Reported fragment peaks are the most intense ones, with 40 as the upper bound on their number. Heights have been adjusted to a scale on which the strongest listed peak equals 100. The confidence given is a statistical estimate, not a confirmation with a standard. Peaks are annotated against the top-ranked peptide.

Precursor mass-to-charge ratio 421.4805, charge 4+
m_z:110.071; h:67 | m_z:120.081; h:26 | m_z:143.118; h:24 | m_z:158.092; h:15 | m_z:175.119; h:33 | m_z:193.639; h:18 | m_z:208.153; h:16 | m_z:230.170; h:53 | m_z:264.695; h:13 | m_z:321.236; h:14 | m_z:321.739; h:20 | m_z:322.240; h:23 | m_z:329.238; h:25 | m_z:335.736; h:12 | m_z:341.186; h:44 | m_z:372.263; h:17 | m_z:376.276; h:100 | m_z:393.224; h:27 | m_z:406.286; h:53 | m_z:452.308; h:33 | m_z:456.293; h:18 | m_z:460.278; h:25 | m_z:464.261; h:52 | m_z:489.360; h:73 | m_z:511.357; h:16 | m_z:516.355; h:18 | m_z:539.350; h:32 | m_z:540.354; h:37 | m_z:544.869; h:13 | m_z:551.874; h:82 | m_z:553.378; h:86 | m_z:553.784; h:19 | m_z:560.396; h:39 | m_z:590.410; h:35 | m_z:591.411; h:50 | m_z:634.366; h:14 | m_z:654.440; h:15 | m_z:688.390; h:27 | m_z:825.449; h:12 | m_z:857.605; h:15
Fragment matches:
y1 175.119
y3 393.224
y4 464.261
y6 634.366
b1 329.238
b2 460.278
b4 688.390
b5 825.449
b8^2+ 553.784
y1-NH3 158.092
imm(H) 110.071
imm(F) 120.081
cleaved tag 230.170
Peptide candidates:
  [TMT6plex]-VMLDHSHGLAAFR (99%)
Mods: a TMT 6/10/11-plex tag on the N-terminus; Monoisotopic mass: 1681.8925 Da; Precursor neutral mass: 1681.893 Da; Residues whose order the peaks leave open: L3-D4, S6-H7, A11-F12

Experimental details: The sample comes from Mus musculus. Recorded for this sample: strain: C57BL/6N; sex: male and female mixed in TMT set. Proteins were cut into peptides with trypsin. The mass spectrometer used was Orbitrap Exploris 240, with HCD as the fragmentation method.